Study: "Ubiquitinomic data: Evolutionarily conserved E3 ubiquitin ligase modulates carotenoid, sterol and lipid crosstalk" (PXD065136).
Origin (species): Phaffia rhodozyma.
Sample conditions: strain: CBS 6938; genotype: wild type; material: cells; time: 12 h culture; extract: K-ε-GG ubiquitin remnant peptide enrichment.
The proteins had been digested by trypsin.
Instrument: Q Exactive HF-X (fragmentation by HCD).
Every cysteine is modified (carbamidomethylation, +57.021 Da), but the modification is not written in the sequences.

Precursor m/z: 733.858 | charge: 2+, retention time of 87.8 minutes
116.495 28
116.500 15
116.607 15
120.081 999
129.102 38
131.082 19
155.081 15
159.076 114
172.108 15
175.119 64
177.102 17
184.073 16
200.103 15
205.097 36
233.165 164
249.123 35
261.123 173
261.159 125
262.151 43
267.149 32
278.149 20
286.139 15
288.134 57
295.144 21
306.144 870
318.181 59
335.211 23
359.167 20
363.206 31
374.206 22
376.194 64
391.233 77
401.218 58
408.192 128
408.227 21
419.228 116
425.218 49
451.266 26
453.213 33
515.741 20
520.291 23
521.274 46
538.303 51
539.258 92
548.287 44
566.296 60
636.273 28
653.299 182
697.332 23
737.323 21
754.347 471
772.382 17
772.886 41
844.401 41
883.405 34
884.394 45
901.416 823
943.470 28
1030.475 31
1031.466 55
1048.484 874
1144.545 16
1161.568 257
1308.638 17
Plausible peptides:
  TGFLFFTNYNSR: near certain
Formula: C69H95N17O19
Explained intensity: 88%
Cleavages seen: 10 of 11
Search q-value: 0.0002
Protein: pyridoxal 5'-phosphate synthase (A0A0F7SHE5)
Residues: 82-93
Organism: Phaffia rhodozyma
Neutral mass: 1465.701 Da
Order not shown by the fragments: T1-G2
Assigned peaks: 120.081 -> F immonium; 131.082 -> a(2); 159.076 -> b(2); 175.119 -> y(1); 177.102 -> int. GF-CO; 205.097 -> int. GF; 233.165 -> int. FL-CO; 249.123 -> int. FT; 261.159 -> int. FL; 262.151 -> y(2); 267.149 -> int. FF-CO; 278.149 -> a(3); 288.134 -> b(3)-H2O; 295.144 -> int. FF; 306.144 -> b(3); 318.181 -> int. GFL; 359.167 -> y(3)-NH3; 376.194 -> y(3); 391.233 -> a(4); 401.218 -> b(4)-H2O; 408.227 -> int. FLF; 419.228 -> b(4); 515.741 -> y(8)-H2O²⁺; 538.303 -> a(5); 539.258 -> y(4); 548.287 -> b(5)-H2O; 566.296 -> b(5); 636.273 -> y(5)-NH3; 653.299 -> y(5); 737.323 -> y(6)-NH3; 754.347 -> y(6); 883.405 -> y(7)-H2O; 884.394 -> y(7)-NH3; 901.416 -> y(7); 1030.475 -> y(8)-H2O; 1031.466 -> y(8)-NH3; 1048.484 -> y(8); 1144.545 -> y(9)-NH3; 1161.568 -> y(9); 1308.638 -> y(10)